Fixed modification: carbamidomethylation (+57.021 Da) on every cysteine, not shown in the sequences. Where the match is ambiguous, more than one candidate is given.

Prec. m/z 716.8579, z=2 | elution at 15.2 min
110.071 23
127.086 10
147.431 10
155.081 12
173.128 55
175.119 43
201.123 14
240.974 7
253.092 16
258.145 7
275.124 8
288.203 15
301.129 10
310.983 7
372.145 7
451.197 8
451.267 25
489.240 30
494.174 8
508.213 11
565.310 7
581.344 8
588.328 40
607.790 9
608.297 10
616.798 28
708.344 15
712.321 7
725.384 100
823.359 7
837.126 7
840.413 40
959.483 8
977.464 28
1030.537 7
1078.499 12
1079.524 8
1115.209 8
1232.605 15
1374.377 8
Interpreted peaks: 175.12 is y1 +R; 288.20 is y2 +I; 451.27 is y3 +Y; 588.33 is y4 +H; 725.38 is y5 +H; 840.41 is y6 +D; 977.46 is y7 +H; 489.24 is y7++; 1232.61 is y10 +GPT; 616.80 is y10++; 201.12 is b2 +SL; 258.15 is b3 +G; 607.79 is y10-H2O++; 173.13 is a2; 127.09 is internal GP-CO; 155.08 is internal GP; 253.09 is internal HD; 275.12 is internal HH; 301.13 is internal HY; 451.20 is internal PTHD; 110.07 is imm. H; 608.30 is y10-H2O++ isotope
Best hit: SLGPTHDHHYIR 99%
Modifications: none | Monoisotopic mass: 1431.7007 Da | Error: +0.4 ppm | Intensity explained: 78% | Residues the ladder does not order: S1-L2, P4-T5

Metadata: The sample: run type: standard. MS2 fragmentation method: HCD. Sample: chemically synthesised peptides.